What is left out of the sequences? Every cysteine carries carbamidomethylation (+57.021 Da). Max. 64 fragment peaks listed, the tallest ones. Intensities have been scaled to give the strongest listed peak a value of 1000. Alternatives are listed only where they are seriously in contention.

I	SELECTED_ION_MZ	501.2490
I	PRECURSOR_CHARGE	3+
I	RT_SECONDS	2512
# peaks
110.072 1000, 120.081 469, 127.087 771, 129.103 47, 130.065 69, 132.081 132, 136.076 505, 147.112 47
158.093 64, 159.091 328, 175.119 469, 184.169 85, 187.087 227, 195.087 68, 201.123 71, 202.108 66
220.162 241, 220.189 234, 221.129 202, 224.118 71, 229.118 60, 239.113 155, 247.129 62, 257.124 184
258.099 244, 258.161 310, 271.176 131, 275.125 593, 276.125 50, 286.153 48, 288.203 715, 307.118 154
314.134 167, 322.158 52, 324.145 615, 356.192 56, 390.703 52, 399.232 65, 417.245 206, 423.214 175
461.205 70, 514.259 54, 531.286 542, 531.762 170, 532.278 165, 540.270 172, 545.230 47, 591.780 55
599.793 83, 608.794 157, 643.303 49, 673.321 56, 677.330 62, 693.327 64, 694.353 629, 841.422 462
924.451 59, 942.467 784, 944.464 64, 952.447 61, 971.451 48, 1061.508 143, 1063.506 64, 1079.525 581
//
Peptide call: VWHHTFYNELR (secure)
PTMs: none
Molecular formula: C71H96N20O17
Theoretical neutral mass: 1500.7262 Da
Intensity explained: 71%
Bond coverage: 9 of 10
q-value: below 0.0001
Species: Drosophila melanogaster
Interpreted peaks: 175.119 y(1); 288.203 y(2); 417.245 y(3); 531.286 y(4); 694.353 y(5); 841.422 y(6); 942.467 y(7); 1079.525 y(8); 540.270 y(8)++; 608.794 y(9)++; 286.153 b(2); 423.214 b(3); 971.451 b(7); 158.093 y(1)-NH3; 271.176 y(2)-NH3; 399.232 y(3)-H2O; 514.259 y(4)-NH3; 677.330 y(5)-NH3; 924.451 y(7)-H2O; 1061.508 y(8)-H2O; 599.793 y(9)-H2O++; 693.327 y(10)-NH3++; 643.303 b(5)-H2O; 322.158 b(5)-H2O++; 258.161 a(2); 239.113 int HT; 247.129 int HH-CO; 275.125 int HH; 324.145 int WH; 461.205 int WHH; 110.072 imm H; 120.081 imm F; 136.076 imm Y; 159.091 imm W

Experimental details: Species sampled: Drosophila melanogaster. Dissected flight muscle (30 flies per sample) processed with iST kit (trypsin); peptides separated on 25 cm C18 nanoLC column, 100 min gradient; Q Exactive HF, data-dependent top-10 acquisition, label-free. The sample: material: flight muscle. enzyme=trypsin. Instrument: Q Exactive HF (fragmentation by HCD).